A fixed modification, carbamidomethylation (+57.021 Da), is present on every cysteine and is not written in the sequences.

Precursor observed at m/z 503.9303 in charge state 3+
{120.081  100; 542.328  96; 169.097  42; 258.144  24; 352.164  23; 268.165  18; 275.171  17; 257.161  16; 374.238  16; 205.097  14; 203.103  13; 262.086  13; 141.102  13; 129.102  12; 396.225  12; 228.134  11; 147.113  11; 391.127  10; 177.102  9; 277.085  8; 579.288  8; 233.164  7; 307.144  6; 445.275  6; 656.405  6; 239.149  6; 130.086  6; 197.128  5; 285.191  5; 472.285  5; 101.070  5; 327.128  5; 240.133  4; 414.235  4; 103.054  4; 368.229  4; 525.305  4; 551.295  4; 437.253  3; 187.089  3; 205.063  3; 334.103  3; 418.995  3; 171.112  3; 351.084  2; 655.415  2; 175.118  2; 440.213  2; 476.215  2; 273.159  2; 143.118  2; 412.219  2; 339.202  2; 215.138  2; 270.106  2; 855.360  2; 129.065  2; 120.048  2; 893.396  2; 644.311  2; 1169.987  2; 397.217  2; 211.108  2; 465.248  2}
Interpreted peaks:
147.11 → y1
275.17 → y2
374.24 → y3
445.28 → y4
542.33 → y5
655.42 → y6
205.10 → b2
352.16 → b3
465.25 → b4
579.29 → b6
855.36 → b8
129.10 → y1-H2O
130.09 → y1-NH3
257.16 → y2-H2O
258.14 → y2-NH3
525.31 → y5-NH3
177.10 → a2
437.25 → a4
551.30 → a6
141.10 → internal PA-CO
143.12 → internal IG-CO
169.10 → internal PA
171.11 → internal IG
205.06 → internal GM[Oxidation]
228.13 → internal VQ
262.09 → internal GGM[Oxidation]
268.17 → internal PAV
277.09 → internal M[Oxidation]E
334.10 → internal GM[Oxidation]E
391.13 → internal GGM[Oxidation]E
396.23 → internal PAVQ
101.07 → imm Q
120.08 → imm F
Potential peptides: {"FGFIGGM[Oxidation]EIPAVQK": "very high"}
Chemical formula: C70H108N16O19S
Precursor mass error: -0.4 ppm
Matched intensity: 82%
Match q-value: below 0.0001
Residues whose order the peaks leave open: F1-G2, M7-E8

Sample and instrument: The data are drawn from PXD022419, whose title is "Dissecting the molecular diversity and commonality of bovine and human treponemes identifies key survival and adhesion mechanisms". Conditions of this sample: material: cell pellet. Enzyme used for proteolysis: trypsin. MS/MS acquired on Q Exactive.